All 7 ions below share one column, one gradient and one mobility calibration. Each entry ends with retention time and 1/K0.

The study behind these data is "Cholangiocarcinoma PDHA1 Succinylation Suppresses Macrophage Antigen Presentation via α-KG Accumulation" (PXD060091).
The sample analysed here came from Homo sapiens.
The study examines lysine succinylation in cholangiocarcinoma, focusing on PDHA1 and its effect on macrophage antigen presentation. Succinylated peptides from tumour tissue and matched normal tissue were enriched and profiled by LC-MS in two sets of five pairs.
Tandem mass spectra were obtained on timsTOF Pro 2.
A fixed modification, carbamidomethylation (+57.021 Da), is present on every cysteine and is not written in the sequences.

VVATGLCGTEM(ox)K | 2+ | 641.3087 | 15.2 min | 0.930
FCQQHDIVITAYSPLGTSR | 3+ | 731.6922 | 39.7 min | 0.907
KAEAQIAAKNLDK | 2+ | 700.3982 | 7.9 min | 1.052
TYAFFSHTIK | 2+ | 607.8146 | 30.5 min | 0.975
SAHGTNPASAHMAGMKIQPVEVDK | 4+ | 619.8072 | 21.7 min | 0.941
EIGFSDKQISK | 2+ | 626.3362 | 28.9 min | 0.960
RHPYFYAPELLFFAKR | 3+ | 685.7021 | 47.7 min | 0.954